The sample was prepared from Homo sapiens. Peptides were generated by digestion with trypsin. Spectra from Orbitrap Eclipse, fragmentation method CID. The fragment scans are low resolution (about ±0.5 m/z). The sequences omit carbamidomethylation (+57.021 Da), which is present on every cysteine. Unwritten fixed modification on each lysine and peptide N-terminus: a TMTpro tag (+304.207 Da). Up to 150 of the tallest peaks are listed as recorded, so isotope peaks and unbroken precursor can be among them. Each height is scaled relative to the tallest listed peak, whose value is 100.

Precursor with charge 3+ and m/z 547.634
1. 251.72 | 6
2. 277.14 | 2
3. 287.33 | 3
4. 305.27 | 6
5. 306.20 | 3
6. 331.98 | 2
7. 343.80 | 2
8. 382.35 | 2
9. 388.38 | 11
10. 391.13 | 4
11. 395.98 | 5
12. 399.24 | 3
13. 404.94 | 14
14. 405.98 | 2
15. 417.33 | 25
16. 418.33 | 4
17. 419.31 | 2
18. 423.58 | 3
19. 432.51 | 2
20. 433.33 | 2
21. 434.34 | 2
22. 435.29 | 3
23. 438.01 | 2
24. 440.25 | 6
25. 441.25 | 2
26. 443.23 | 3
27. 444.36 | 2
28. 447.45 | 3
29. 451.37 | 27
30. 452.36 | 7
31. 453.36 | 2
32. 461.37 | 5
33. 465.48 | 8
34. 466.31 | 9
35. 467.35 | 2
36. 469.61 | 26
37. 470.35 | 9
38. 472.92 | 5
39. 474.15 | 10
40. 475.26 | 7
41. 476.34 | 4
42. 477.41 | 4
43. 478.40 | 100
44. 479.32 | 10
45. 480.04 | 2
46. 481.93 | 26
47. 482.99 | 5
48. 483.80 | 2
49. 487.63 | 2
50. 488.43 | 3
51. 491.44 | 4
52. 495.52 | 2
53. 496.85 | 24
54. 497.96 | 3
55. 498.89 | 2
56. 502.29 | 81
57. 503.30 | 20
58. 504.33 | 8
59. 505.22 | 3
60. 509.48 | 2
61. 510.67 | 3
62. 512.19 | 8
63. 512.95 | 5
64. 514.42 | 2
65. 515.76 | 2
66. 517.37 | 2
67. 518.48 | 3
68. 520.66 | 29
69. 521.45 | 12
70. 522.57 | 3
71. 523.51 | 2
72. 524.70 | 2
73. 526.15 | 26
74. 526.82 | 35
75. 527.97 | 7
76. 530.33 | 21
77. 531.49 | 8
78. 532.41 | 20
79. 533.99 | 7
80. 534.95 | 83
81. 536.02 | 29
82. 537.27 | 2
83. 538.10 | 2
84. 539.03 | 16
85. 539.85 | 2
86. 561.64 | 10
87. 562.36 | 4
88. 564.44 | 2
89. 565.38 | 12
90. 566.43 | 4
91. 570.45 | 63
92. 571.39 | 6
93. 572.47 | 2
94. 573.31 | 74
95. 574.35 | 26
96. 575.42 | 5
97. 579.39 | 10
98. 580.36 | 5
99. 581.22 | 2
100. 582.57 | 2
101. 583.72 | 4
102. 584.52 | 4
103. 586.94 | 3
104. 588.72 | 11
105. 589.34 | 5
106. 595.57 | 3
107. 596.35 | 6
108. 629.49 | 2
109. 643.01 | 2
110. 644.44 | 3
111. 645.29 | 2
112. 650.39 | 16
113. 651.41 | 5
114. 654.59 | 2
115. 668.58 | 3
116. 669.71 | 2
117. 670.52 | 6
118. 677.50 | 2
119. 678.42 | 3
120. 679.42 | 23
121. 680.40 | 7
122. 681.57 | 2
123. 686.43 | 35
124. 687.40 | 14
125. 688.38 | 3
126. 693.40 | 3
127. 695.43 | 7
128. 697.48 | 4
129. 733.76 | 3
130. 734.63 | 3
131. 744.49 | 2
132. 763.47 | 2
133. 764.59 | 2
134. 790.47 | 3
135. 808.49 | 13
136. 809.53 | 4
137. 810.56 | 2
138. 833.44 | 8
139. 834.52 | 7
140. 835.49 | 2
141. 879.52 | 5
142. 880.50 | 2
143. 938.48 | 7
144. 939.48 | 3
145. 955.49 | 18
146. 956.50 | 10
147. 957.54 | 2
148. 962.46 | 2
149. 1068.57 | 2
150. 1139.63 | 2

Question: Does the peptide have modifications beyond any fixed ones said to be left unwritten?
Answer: Yes. Modification(s): oxidation on M5.

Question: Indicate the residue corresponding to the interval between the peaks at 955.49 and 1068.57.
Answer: Difference 113.08, in line with leucine or isoleucine (L/I) (residue mass 113.08).

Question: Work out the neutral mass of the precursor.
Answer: The calculation (m/z − 1.00728) × 3 returns 1639.880 Da.

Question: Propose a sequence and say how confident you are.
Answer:
- FLNEM[Oxidation]IAPVMR, probability 0.99

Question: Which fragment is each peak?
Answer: 417.33 = y7^2 | 478.40 = b5^2 | 481.93 = y8^2 | 502.29 = y4 | 503.30 = y4 iso1 | 534.95 = b6^2 | 539.03 = y9^2 | 565.38 = b2 | 566.43 = b2 iso1 | 570.45 = b7^2 | 573.31 = y5 | 574.35 = y5 iso1 | 679.42 = b3 | 680.40 = b3 iso1 | 686.43 = y6 | 687.40 = y6 iso1 | 790.47 = b4-H2O | 808.49 = b4 | 809.53 = b4 iso1 | 833.44 = y7 | 955.49 = b5 | 956.50 = b5 iso1 | 962.46 = y8 | 1068.57 = b6 | 1139.63 = b7

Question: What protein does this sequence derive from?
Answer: Prenylcysteine oxidase 1 (PCYOX1, Q9UHG3), residues 212 to 222.

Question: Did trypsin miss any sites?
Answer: There are none.